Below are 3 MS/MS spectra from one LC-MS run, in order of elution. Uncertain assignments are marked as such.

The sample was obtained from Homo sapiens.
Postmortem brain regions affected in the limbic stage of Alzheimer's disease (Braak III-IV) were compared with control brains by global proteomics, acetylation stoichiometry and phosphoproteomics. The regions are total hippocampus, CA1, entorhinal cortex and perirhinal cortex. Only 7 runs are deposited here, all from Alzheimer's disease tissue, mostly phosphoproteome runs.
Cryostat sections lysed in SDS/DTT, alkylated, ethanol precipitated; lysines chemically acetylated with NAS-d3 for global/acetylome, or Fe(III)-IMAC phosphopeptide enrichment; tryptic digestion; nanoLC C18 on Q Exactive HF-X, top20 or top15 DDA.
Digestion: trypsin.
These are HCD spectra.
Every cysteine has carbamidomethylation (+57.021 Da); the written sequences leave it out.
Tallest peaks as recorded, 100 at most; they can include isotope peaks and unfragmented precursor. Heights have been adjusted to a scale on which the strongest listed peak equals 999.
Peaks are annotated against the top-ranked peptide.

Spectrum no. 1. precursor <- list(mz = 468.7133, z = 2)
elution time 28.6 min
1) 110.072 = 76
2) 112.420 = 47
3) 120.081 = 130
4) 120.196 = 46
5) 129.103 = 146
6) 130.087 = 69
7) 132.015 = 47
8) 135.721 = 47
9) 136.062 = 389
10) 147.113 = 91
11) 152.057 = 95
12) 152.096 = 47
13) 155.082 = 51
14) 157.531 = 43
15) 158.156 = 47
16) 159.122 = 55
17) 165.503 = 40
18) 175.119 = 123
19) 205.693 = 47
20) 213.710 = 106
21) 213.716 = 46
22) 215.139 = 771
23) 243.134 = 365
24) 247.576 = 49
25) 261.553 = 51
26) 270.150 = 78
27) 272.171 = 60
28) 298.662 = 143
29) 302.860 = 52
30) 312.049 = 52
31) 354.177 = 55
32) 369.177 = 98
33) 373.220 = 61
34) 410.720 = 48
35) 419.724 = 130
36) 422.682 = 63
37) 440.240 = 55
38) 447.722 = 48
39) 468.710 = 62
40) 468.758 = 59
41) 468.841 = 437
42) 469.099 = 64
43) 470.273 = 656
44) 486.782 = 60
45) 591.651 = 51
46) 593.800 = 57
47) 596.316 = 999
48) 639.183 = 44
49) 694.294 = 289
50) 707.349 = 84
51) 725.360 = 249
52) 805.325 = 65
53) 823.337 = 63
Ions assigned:
  175.119 y1 +R
  373.220 y3 +PT
  694.294 y6 +GS(+79.97)P
  823.337 y7 +E
  243.134 b2 +LE
  270.150 y5-H3PO4++
  596.316 y6-H3PO4
  298.662 y6-H3PO4++
  725.360 y7-H3PO4
  805.325 y7-H2O
  369.177 b4-H3PO4
  215.139 a2
  419.724 precursor-H3PO4++
Plausible peptides:
* LEGS(+79.97)PPTR (prob. 0.95)
Formula: C36H62N11O16P
Intensity explained: 48%
Bonds covered: 4 of 7

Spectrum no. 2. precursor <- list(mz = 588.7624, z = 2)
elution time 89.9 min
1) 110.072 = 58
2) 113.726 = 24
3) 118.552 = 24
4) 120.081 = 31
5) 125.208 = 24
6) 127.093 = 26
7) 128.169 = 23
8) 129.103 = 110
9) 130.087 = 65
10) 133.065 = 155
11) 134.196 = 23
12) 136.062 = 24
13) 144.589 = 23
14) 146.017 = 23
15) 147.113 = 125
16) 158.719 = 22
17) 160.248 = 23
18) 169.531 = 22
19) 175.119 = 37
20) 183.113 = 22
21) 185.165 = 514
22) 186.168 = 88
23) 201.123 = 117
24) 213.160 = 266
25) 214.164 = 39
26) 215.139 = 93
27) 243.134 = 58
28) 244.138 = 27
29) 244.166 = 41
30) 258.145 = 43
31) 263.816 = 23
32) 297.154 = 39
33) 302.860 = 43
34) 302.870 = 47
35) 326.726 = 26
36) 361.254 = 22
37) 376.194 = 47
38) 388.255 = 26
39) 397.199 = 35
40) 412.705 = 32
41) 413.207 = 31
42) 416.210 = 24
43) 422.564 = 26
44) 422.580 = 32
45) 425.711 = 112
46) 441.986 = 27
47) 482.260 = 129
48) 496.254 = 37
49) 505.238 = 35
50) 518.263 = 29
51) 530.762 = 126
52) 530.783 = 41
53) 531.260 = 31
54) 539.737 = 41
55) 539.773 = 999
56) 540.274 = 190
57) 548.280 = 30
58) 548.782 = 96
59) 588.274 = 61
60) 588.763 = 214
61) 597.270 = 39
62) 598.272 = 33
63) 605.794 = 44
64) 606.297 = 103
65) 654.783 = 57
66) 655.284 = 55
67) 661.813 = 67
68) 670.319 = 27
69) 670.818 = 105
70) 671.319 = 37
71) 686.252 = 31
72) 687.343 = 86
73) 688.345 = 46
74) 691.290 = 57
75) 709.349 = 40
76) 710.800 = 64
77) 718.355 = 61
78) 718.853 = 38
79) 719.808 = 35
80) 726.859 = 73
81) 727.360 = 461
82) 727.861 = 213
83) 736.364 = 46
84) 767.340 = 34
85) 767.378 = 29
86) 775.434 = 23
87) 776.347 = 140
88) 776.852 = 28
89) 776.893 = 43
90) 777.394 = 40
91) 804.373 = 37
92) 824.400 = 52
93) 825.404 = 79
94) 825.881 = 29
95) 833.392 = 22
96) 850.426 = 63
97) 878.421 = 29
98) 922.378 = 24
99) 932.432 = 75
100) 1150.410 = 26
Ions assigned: none
Plausible peptides: no peptide assigned

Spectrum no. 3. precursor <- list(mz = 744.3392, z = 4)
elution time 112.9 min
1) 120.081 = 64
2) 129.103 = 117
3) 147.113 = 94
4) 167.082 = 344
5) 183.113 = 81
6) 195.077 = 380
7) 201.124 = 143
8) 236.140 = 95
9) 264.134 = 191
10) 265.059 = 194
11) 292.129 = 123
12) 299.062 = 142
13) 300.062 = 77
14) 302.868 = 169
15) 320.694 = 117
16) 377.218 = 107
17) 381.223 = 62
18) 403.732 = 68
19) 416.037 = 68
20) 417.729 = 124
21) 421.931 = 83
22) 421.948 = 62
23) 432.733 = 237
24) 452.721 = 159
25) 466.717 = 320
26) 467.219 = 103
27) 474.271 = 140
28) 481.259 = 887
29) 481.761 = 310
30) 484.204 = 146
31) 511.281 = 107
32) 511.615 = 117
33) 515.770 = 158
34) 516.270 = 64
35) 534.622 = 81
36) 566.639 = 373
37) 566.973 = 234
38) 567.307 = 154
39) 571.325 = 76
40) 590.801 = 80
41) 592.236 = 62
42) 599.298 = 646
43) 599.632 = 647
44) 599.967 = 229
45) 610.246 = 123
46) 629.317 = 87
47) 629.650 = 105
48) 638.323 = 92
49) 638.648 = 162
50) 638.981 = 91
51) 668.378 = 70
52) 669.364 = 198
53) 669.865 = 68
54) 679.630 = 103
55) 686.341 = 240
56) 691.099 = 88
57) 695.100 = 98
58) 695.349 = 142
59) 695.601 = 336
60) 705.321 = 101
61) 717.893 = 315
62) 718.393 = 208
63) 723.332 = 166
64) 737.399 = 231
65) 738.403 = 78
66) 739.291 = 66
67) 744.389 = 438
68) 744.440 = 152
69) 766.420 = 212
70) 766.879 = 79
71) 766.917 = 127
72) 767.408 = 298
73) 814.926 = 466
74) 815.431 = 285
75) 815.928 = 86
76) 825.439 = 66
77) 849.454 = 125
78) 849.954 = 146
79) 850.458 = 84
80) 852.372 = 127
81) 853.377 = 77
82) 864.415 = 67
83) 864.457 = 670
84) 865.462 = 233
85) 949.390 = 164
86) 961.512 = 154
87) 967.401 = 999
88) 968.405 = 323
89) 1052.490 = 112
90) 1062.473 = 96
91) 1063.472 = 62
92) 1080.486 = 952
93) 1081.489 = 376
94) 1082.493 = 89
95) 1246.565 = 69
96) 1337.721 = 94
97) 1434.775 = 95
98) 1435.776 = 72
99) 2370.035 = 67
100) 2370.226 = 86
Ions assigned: none
Plausible peptides: none found